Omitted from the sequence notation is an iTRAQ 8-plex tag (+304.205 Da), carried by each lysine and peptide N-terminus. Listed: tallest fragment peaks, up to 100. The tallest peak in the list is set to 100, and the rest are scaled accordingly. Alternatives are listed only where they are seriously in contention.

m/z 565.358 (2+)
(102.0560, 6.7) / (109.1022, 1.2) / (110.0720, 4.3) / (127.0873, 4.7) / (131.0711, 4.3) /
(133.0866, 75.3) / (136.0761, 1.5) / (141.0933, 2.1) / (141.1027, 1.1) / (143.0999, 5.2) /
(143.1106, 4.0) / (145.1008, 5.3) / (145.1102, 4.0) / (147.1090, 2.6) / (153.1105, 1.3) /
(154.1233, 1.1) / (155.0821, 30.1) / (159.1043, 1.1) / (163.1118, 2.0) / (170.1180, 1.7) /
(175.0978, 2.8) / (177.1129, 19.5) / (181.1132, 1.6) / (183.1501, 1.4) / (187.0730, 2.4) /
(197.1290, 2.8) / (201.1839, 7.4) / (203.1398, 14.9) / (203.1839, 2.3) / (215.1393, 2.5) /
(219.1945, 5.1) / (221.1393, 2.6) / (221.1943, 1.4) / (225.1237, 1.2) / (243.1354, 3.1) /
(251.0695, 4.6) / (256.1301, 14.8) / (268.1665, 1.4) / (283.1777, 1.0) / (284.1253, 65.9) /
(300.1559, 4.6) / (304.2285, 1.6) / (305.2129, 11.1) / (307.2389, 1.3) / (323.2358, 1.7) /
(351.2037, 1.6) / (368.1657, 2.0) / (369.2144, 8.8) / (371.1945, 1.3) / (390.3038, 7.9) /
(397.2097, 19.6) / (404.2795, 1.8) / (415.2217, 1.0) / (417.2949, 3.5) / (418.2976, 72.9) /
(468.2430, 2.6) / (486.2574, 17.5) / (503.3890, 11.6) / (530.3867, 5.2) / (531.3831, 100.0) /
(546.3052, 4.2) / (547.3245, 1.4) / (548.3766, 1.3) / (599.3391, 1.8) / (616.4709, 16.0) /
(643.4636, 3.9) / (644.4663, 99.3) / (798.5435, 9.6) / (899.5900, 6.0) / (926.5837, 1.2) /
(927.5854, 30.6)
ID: LLLPGELA (high, 95%)
Modified residues: only the fixed ones
Chemical formula: C46[13C]7H92N11[15N]O14
Matched intensity: 71%
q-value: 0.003
Measured neutral mass: 1128.701 Da
Peptide ends: one end was not made by the enzyme
Stretches of unproven order: P4-G5, L7-A8
Ions assigned:
531.3831	b2
644.4663	b3
418.2976	b1
284.1253	internal PGE
927.5854	b6
155.0821	internal PG
397.2097	internal LPGE
486.2574	y5
616.4709	a3
203.1398	y2
503.3890	a2
305.2129	cleaved tag
798.5435	b5
390.3038	a1
102.0560	immonium E
899.5900	a6
127.0873	internal PG-CO
300.1559	internal GEL
243.1354	internal EL
468.2430	y5-H2O
215.1393	internal EL-CO
187.0730	internal GE
599.3391	y6
268.1665	internal LPG
371.1945	y4-H2O
225.1237	internal EL-H2O

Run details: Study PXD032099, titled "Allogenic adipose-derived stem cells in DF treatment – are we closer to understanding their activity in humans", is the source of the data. The analysed material came from Homo sapiens. Experimental condition: material: wound scraping; clinical group: neuropathic diabetic foot ulcer. Digestion enzyme: trypsin. Spectrometer: Q Exactive. Fragments with a clear isotope pattern were recalculated as singly charged ions.